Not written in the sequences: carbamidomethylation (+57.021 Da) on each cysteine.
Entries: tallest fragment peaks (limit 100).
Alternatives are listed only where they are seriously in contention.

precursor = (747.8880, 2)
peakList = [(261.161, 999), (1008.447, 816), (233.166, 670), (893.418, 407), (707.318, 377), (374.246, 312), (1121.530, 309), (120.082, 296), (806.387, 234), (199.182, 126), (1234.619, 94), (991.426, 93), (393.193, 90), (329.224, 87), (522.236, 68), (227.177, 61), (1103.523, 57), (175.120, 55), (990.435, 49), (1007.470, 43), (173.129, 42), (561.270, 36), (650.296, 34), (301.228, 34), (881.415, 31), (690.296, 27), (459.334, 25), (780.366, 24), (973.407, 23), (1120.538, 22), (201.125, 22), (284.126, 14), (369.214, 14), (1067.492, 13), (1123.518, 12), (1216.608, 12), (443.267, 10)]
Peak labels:
120.08	immonium F
175.12	y1
199.18	int LL-CO
227.18	int LL
233.17	a2
261.16	b2
374.25	b3
393.19	y3
522.24	y4
561.27	y10²⁺
650.30	y5
690.30	y6-NH3
707.32	y6
806.39	y7
893.42	y8
990.44	y9-H2O
991.43	y9-NH3
1008.45	y9
1103.52	y10-H2O
1121.53	y10
1216.61	b11-NH3
1234.62	y11
First choice: LFLLN(deam)SVGQEMSR
Confidence: 99%
Next best: nothing close
PTMs: deamidation on N5 | Precursor mass error: +4.4 ppm | Backbone bonds with an ion: 10 of 12 | Protein match: Synaptotagmin-16 (SYT16, Q17RD7) | Location: 547-559 | Species: Homo sapiens | Measured neutral mass: 1493.761 Da

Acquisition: In terms of species, the sample is from Homo sapiens. The protease here was trypsin. Fragmentation | HCD.